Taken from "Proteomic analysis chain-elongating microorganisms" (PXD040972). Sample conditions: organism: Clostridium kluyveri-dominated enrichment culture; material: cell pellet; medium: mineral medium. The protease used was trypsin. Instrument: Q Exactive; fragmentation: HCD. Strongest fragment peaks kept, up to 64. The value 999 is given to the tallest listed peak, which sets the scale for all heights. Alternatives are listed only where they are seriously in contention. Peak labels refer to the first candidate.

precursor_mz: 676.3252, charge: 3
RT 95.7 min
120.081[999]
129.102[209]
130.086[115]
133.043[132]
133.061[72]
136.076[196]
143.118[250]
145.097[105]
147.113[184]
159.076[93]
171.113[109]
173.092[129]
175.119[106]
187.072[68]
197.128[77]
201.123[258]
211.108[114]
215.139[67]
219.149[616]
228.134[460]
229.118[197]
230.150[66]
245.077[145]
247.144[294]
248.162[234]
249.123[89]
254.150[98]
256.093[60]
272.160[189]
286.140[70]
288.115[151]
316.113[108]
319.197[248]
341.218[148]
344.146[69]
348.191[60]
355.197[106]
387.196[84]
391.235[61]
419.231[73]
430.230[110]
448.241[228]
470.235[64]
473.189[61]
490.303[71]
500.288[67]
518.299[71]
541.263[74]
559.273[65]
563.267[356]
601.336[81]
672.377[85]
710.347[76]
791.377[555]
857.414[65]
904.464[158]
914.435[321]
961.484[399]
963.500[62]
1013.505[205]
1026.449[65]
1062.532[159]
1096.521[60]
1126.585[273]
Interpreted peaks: 147.113 y1 +K, 248.162 y2 +T, 319.197 y3 +A, 448.241 y4 +E, 563.267 y5 +D, 791.377 y7 +DI, 904.464 y8 +L, 961.484 y9 +G, 1062.532 y10 +T, 247.144 b2 +VF, 348.191 b3 +T, 518.299 b5 +GL, 129.102 y1-H2O, 130.086 y1-NH3, 230.150 y2-H2O, 430.230 y4-H2O, 500.288 b5-H2O, 601.336 b6-H2O, 672.377 b7-H2O, 219.149 a2, 490.303 a5, 143.118 int(GL-CO), 145.097 int(TA-CO), 159.076 int(TG), 171.113 int(GL), 173.092 int(TA), 187.072 int(AD), 197.128 int(LT-H2O), 201.123 int(LD-CO), 215.139 int(LT), 229.118 int(LD), 245.077 int(DE), 249.123 int(FT), 254.150 int(TGL-H2O), 272.160 int(TGL), 286.140 int(GLD), 316.113 int(DEA), 344.146 int(DID), 419.231 int(FTGL), 473.189 int(DIDE), 120.081 imm F, 133.043 imm C(cam)
Top candidate: VFTGLTADC[Carbamidomethyl]TGLDIDEATK - 99%
Molecular formula: C86H139N21O33S; Precursor mass error: -1.3 ppm; Share of listed intensity explained: 73%; Bonds covered: 12 of 18; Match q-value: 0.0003; Residues the ladder does not order: V1-F2, G4-L5, T6-C9, D13-I14